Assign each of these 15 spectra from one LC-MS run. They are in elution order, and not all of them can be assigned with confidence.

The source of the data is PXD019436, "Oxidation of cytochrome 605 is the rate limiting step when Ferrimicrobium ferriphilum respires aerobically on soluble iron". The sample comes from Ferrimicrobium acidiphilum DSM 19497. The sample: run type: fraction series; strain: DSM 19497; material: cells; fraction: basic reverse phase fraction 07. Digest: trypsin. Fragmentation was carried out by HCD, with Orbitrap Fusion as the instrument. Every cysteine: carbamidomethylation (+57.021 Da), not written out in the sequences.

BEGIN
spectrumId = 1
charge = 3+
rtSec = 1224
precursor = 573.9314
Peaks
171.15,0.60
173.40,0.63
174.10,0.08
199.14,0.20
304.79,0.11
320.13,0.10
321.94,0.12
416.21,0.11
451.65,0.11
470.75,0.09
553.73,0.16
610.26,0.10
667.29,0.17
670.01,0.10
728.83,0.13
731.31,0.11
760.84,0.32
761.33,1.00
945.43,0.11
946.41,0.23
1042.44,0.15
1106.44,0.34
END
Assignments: y(8) = 946.41, y(9) = 1106.44, y(9)²⁺ = 553.73, y(10)²⁺ = 610.26, y(11)²⁺ = 667.29, y(13)²⁺ = 761.33, b(2) = 199.14, y(9)-CH4SO = 1042.44, a(2) = 171.15
Suggested sequence: VVSTNICGSDQ[Deamidated]HM[Oxidation]VR
Probability: 0.80

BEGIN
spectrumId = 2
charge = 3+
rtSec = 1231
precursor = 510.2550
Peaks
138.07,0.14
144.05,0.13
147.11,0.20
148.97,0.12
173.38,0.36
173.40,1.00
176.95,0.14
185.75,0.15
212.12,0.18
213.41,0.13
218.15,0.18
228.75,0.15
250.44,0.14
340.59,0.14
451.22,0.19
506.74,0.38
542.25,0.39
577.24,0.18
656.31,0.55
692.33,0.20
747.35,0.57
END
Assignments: y(1) = 147.11, y(2) = 218.15, b(4) = 577.24, b(6) = 747.35, b(8)²⁺ = 506.74, b(9)²⁺ = 542.25, b(11)²⁺ = 656.31
Suggested sequence: RW[Dioxidation]SDGLHQAVEAK
Probability: 0.85
Mods: dioxidation on W2
Species: Ferrimicrobium acidiphilum

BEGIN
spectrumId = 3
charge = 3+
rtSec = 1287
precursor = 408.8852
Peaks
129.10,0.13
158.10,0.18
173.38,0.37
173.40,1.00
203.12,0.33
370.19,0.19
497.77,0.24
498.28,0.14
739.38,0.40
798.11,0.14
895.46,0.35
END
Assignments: y(6) = 739.38, y(6)²⁺ = 370.19, y(8) = 895.46, y(9)²⁺ = 497.77, y(1)-H2O = 129.10, a(2) = 203.12
Suggested sequence: MVVGVSEGYRK
Probability: 0.90
Mods: none
Species: Ferrimicrobium acidiphilum

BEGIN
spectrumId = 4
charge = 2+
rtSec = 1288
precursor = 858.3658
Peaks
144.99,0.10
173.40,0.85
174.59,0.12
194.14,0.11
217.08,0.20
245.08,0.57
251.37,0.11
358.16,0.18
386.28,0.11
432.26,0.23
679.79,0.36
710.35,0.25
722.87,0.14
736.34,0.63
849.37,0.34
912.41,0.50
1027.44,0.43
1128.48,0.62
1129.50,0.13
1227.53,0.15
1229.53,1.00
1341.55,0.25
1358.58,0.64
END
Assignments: y(3) = 432.26, y(5) = 710.35, y(7) = 912.41, y(8) = 1027.44, y(9) = 1128.48, y(10) = 1229.53, y(11) = 1358.58, y(11)²⁺ = 679.79, y(12)²⁺ = 736.34, b(2) = 245.08, b(3) = 358.16, y(11)-NH3 = 1341.55, a(2) = 217.08, parent-H2O²⁺ = 849.37
Suggested sequence: N[Deamidated]EIETTDSDYDREK
Probability: 0.90
Mods: deamidation on N1
Species: Ferrimicrobium acidiphilum

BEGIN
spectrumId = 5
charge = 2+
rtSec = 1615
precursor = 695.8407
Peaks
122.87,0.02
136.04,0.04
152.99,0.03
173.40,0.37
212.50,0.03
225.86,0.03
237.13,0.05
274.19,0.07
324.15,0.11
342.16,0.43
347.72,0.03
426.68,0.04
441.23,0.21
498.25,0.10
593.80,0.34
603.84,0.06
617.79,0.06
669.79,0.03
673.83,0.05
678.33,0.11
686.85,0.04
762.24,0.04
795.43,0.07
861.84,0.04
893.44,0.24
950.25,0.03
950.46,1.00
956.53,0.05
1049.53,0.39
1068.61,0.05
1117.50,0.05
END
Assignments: y(2) = 274.19, y(7) = 893.44, y(8) = 950.46, y(9) = 1049.53, y(10)²⁺ = 593.80, b(3) = 342.16, b(4) = 441.23, b(5) = 498.25, b(10) = 1117.50, b(3)-H2O = 324.15, HV internal = 237.13
Suggested sequence: GFHVGPYQ[Deamidated]TEVR
Probability: 0.80

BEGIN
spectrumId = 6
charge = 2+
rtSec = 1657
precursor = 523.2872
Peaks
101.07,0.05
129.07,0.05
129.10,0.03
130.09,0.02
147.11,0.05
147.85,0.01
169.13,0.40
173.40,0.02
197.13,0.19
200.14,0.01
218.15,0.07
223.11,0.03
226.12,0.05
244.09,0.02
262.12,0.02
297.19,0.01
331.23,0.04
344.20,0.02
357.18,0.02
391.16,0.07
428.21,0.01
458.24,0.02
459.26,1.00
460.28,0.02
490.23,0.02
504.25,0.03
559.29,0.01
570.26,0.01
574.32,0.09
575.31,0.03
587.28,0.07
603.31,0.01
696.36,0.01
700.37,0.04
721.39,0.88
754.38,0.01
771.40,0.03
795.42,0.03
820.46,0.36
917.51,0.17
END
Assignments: y(1) = 147.11, y(2) = 218.15, y(3) = 331.23, y(4) = 460.28, y(5) = 574.32, y(6) = 721.39, y(7) = 820.46, y(8) = 917.51, y(8)²⁺ = 459.26, b(2) = 129.07, b(3) = 226.12, y(1)-H2O = 129.10, y(1)-NH3 = 130.09, y(2)-H2O = 200.14, a(2) = 101.07, PV-CO internal = 169.13, PV internal = 197.13, NQ[Deamidated] internal = 244.09, FN internal = 262.12, PVF internal = 344.20, NQ[Deamidated]I internal = 357.18, FNQ[Deamidated] internal = 391.16, NQ[Deamidated]IA internal = 428.21, PVFN internal = 458.24, VFNQ[Deamidated] internal = 490.23, FNQ[Deamidated]I internal = 504.25, PVFNQ[Deamidated] internal = 587.28, PVFNQ[Deamidated]I internal = 700.37
Suggested sequence: GAPVFNQ[Deamidated]IAK
Probability: 0.65
Other contenders: GAPVFN[Deamidated]QIAK, probability 0.35
The site of the modification is ambiguous.
Species: Ferrimicrobium acidiphilum

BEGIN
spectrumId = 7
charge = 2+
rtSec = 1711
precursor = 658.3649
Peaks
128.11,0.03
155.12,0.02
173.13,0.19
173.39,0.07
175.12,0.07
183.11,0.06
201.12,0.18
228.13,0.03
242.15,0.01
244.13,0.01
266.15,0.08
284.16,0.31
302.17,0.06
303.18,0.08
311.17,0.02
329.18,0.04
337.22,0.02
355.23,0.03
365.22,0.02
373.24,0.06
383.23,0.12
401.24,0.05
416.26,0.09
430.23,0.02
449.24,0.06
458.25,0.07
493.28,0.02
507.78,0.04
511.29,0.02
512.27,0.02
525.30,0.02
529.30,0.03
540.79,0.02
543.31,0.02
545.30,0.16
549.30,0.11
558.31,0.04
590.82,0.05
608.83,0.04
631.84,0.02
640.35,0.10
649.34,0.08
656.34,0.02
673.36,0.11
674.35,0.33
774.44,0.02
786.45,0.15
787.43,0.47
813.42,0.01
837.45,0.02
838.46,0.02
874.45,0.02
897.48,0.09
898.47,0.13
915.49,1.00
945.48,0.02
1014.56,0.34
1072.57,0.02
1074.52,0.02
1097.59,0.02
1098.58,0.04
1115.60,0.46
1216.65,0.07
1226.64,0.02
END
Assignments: y(1) = 175.12, y(2) = 303.18, y(3) = 416.26, y(4) = 545.30, y(5) = 674.35, y(6) = 787.43, y(7) = 915.49, y(7)²⁺ = 458.25, y(8) = 1014.56, y(8)²⁺ = 507.78, y(9) = 1115.60, y(9)²⁺ = 558.31, y(10) = 1216.65, y(10)²⁺ = 608.83, b(2) = 201.12, b(3) = 302.17, b(4) = 401.24, b(5) = 529.30, y(5)-H2O = 656.34, y(7)-H2O = 897.48, y(7)-NH3 = 898.47, y(7)-H2O²⁺ = 449.24, y(9)-H2O = 1097.59, y(9)-NH3 = 1098.58, y(9)-H2O²⁺ = 549.30, b(2)-H2O = 183.11, b(3)-H2O = 284.16, b(4)-H2O = 383.23, b(5)-H2O = 511.29, b(5)-NH3 = 512.27, a(2) = 173.13, a(4) = 373.24, VQ internal = 228.13, QL internal = 242.15, TVQ-H2O internal = 311.17, TVQ internal = 329.18, TTVQ internal = 430.23
Suggested sequence: VTTVQLQ[Deamidated]ELQR
Probability: 0.98
Mods: deamidation on Q7
Species: Ferrimicrobium acidiphilum

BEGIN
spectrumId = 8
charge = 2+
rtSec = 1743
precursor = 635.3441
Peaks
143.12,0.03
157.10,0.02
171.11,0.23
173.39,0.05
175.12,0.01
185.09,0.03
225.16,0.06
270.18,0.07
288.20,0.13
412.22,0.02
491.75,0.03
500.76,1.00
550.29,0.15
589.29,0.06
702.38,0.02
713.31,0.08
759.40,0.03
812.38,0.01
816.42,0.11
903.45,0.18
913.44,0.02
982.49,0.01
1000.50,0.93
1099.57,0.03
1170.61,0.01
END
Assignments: y(1) = 175.12, y(2) = 288.20, y(5) = 589.29, y(6) = 702.38, y(7) = 759.40, y(8) = 816.42, y(9) = 903.45, y(10) = 1000.50, y(10)²⁺ = 500.76, y(11) = 1099.57, y(11)²⁺ = 550.29, y(12) = 1170.61, b(2) = 171.11, b(3) = 270.18, b(11) = 982.49, y(10)-H2O²⁺ = 491.75, a(2) = 143.12, PS-CO internal = 157.10, PS internal = 185.09, PSGGL internal = 412.22
Suggested sequence: VAVPSGGLGQ[Deamidated]DLR
Probability: 0.95
Mods: deamidation on Q10
Species: Ferrimicrobium acidiphilum

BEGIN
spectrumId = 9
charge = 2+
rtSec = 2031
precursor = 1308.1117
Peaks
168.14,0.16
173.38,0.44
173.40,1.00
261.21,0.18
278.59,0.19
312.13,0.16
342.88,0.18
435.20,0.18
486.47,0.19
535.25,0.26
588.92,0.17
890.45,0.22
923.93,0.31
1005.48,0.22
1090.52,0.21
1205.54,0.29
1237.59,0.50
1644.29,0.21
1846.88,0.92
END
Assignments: y(4) = 535.25, y(8) = 890.45, y(10) = 1090.52, y(11) = 1205.54, y(17) = 1846.88, y(17)²⁺ = 923.93, y(18)²⁺ = 1005.48
Suggested sequence: LSGSSSSYPTTQTLDAQ[Deamidated]ANGLCLDK
Probability: 0.70
Other contenders: LSGSSSSYPTTQTLDAQAN[Deamidated]GLCLDK, probability 0.15
The site of the modification is ambiguous.
Species: Ferrimicrobium acidiphilum

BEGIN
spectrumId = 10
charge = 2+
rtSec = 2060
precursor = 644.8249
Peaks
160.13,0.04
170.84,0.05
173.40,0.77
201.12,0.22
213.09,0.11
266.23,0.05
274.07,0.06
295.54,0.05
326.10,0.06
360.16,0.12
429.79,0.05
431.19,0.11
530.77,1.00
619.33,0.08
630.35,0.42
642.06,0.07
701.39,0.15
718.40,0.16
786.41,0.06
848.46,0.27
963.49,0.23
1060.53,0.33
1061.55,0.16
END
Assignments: y(6) = 630.35, y(7) = 701.39, y(8) = 848.46, y(9) = 963.49, y(10) = 1060.53, y(10)²⁺ = 530.77, a(2) = 201.12, PD internal = 213.09, PDF internal = 360.16, PDFA internal = 431.19
Suggested sequence: DIPDFAPGDTLK
Probability: 0.90
Mods: none
Species: Ferrimicrobium acidiphilum

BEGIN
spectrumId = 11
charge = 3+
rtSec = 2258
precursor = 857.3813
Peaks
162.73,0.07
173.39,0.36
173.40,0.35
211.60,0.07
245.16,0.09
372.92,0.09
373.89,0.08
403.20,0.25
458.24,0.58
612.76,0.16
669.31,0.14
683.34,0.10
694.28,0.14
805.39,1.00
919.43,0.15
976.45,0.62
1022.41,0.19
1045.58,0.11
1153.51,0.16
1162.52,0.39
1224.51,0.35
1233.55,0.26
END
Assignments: y(4) = 458.24, y(7) = 805.39, y(7)²⁺ = 403.20, y(8) = 919.43, y(9) = 976.45, y(11) = 1162.52, y(12) = 1233.55, b(6) = 694.28, b(10) = 1022.41, b(12) = 1224.51
Suggested sequence: YN[Deamidated]QMGVAAADMALADAGNPSYPADR
Probability: 0.50
Other contenders: YNQ[Deamidated]MGVAAADMALADAGNPSYPADR, probability 0.35
The site of the modification is ambiguous.
Species: Ferrimicrobium acidiphilum

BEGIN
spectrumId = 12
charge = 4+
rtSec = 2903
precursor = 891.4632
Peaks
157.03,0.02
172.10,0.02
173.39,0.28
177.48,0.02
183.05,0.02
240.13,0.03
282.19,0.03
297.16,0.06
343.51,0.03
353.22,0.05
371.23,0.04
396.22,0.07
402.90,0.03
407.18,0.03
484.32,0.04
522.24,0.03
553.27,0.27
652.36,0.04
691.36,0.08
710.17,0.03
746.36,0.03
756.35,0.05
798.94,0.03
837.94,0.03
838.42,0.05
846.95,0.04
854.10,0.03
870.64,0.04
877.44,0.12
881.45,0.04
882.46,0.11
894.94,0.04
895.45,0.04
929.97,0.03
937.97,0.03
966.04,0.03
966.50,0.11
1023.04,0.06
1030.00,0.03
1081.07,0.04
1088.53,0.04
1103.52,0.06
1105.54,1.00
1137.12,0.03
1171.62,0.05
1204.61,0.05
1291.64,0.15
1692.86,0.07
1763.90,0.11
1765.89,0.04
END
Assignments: y(7) = 691.36, y(8) = 877.44, y(10) = 1105.54, y(10)²⁺ = 553.27, y(11) = 1204.61, y(12) = 1291.64, b(4) = 371.23, b(5) = 484.32, b(18) = 1692.86, b(18)²⁺ = 846.95, b(19) = 1763.90, b(19)²⁺ = 882.46, b(21)²⁺ = 966.50, b(22)²⁺ = 1023.04, b(3)-H2O = 240.13, b(4)-H2O = 353.22, b(7)-NH3 = 652.36, b(18)-H2O²⁺ = 837.94, b(18)-NH3²⁺ = 838.42, b(25)-NH3²⁺ = 1171.62, PALN internal = 396.22
Suggested sequence: AVSLLNAAAGN[Deamidated]GIAHTMVAPALNLSVPMWGLSGTEK
Probability: 0.70
Other contenders: AVSLLN[Deamidated]AAAGNGIAHTMVAPALNLSVPMWGLSGTEK, probability 0.15
The site of the modification is ambiguous.
Species: Ferrimicrobium acidiphilum

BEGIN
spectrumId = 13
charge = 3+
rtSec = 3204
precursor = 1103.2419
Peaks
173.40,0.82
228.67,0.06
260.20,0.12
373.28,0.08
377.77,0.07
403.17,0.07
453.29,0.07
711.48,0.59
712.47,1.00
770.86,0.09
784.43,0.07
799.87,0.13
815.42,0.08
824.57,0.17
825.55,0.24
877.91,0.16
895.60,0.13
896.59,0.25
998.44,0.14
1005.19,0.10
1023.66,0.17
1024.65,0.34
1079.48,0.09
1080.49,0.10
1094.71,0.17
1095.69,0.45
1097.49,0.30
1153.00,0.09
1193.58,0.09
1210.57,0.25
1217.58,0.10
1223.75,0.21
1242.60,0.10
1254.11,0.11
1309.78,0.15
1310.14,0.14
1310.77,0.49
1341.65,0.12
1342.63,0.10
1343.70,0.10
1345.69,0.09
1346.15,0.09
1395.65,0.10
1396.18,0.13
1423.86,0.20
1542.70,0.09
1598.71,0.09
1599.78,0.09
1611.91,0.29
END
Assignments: y(2) = 260.20, y(3) = 373.28, y(6) = 711.48, y(7) = 824.57, y(8) = 895.60, y(9) = 1023.66, y(10) = 1094.71, y(11) = 1223.75, y(12) = 1310.77, y(13) = 1423.86, y(15) = 1611.91, b(9) = 998.44, b(10) = 1097.49, b(11) = 1210.57, b(4)-H2O = 403.17, b(10)-H2O = 1079.48, b(10)-NH3 = 1080.49
Suggested sequence: AM[Oxidation]TTFSSQQVLMQAGVGMLSQ[Deamidated]AQALPQLILK
Probability: 0.45
Other contenders: AM[Oxidation]TTFSSQQVLMQAGVGMLSQAQ[Deamidated]ALPQLILK, probability 0.35; AM[Oxidation]TTFSSQQVLMQAGVGMLSQAQALPQ[Deamidated]LILK, probability 0.05
The site of the modification is ambiguous.
Species: Ferrimicrobium acidiphilum

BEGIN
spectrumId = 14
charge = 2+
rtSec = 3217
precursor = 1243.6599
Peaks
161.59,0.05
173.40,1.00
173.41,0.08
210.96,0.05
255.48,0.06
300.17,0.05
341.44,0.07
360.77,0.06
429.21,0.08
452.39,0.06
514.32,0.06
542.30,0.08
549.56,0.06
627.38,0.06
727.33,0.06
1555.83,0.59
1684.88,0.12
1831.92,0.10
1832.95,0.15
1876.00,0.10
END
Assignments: y(15) = 1555.83, y(16) = 1684.88, y(17) = 1831.92, b(2) = 300.17, b(3) = 429.21, b(4) = 542.30
Suggested sequence: IWELLFEPVNANTLGLMAQ[Deamidated]AVR
Probability: 0.35
Other contenders: IWELLFEPVN[Deamidated]ANTLGLMAQAVR, probability 0.25; IWELLFEPVNAN[Deamidated]TLGLMAQAVR, probability 0.20
The site of the modification is ambiguous.

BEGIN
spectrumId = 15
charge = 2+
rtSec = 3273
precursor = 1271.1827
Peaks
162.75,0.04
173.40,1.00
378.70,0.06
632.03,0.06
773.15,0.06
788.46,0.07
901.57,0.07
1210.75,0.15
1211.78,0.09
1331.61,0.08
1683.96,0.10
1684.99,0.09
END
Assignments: y(7) = 788.46, y(11) = 1210.75, y(16) = 1683.96, b(14) = 1331.61
Suggested sequence: TN[Deamidated]GQQGGTLSDTGLPVIILWTLGAK
Probability: 0.55